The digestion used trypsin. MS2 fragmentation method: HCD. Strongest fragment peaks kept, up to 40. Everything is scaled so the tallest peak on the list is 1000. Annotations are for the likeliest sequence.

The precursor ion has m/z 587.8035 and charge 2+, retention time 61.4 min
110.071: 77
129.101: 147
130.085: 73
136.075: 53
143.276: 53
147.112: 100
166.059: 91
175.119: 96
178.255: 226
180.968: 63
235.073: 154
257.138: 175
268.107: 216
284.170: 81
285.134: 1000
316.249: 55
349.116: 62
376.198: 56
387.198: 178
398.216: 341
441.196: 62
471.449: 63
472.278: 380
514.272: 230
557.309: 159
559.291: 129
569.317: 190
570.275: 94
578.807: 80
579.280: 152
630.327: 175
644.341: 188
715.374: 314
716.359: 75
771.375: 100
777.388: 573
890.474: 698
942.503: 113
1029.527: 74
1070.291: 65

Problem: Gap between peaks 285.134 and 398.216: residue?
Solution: They sit 113.082 apart, and that matches leucine or isoleucine (L/I) (residue mass 113.084).

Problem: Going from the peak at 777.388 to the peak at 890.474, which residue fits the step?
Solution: The distance between the peaks is 113.086, which fits the residue mass of leucine or isoleucine (L/I), 113.084.

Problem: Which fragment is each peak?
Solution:
m/z 110.07: imm(H)
m/z 129.10: y1-18
m/z 130.09: y1-17
m/z 147.11: y1
m/z 257.14: a2
m/z 284.17: y2
m/z 285.13: b2
m/z 398.22: b3
m/z 514.27: y9^2+
m/z 559.29: y5
m/z 578.81: p-18^2+
m/z 579.28: p-17^2+
m/z 630.33: y6
m/z 777.39: y7
m/z 890.47: y8

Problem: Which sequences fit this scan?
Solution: FHIFASTSHK
Certainty: 99%

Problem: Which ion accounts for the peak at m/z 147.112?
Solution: Peak at m/z 147.112, assigned y1: the last residue (K), charge 1+.